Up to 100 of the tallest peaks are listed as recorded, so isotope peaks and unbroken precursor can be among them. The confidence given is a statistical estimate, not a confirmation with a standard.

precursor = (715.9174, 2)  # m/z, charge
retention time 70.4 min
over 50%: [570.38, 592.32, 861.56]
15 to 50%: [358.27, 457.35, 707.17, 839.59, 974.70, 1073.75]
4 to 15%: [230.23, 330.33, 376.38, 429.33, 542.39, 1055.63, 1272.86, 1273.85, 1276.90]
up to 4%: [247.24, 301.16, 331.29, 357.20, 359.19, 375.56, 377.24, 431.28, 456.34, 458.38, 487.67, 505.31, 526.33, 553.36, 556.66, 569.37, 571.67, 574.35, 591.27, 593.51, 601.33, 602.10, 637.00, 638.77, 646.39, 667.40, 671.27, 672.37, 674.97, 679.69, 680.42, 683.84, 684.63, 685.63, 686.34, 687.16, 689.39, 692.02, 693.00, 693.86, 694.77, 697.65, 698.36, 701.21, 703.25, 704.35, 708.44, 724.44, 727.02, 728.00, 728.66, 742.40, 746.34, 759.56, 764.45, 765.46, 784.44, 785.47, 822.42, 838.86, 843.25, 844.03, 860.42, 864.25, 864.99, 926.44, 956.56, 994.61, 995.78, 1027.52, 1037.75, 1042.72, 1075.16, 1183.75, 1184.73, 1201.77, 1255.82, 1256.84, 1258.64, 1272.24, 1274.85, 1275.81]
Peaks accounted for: 376.38 [y1], 592.32 [y3], 764.45 [y5], 861.56 [y6], 974.70 [y7], 1073.75 [y8], 358.27 [b1], 457.35 [b2], 570.38 [b3], 839.59 [b6], 330.33 [a1], 429.33 [a2], 542.39 [a3], 707.17 [precursor-H2O^2], 359.19 [b1 M+1], 377.24 [y1 M+1], 458.38 [b2 M+1], 593.51 [y3 M+1], 765.46 [y5 M+1]
Proposed peptide: (tmt)-QVLPGDSEK(tmt) (confident, 99%)
PTMs: a TMT 6/10/11-plex tag on the N-terminus and a TMT 6/10/11-plex tag on K9
Theoretical neutral mass: 1429.8182 Da
Intensity explained: 78%
Cleavages seen: 6 of 8
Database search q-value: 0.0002
Species: Paratrimastix pyriformis
Precursor neutral mass: 1429.820 Da
Order not shown by the fragments: G5-D6, S7-E8

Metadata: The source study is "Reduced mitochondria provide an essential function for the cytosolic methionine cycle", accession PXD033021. The biological source of the sample is Paratrimastix pyriformis. Sample details: material: cells; tmt channels: differential centrifugation subcellular fractions (LOPIT). Protease used: trypsin. Instrument used: Orbitrap Fusion. Fragmentation used: CID. Low-resolution MS/MS; allow 0.5 m/z on fragment masses.